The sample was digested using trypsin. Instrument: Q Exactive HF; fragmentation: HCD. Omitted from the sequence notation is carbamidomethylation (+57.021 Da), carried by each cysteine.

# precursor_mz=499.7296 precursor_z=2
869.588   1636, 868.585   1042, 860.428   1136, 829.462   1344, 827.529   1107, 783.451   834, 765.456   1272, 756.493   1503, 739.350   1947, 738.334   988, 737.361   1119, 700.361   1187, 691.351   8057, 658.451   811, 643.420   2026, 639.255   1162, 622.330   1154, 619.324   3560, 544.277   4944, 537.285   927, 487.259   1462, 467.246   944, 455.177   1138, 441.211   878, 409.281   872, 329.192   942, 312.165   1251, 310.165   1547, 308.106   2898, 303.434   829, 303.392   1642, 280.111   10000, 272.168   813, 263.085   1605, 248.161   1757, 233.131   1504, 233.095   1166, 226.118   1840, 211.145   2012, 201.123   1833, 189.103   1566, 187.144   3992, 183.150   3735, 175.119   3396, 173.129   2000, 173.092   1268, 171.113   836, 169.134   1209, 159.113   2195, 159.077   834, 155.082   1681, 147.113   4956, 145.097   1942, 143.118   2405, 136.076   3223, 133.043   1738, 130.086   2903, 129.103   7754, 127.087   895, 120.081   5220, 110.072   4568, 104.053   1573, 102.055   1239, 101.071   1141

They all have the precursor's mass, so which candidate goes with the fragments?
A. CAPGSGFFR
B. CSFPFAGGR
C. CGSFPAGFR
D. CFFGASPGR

CFFGASPGR, labeled D. Totals of matched b and y ions: 1 for A, 2 for B, 1 for C and 7 for D.

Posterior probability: 99%
Peak annotations: 175.119 (y1); 329.192 (y3); 487.259 (y5); 544.277 (y6); 691.351 (y7); 308.106 (b2); 455.177 (b3); 312.165 (y3-NH3); 133.043 (a1); 280.111 (a2); 120.081 (immonium F)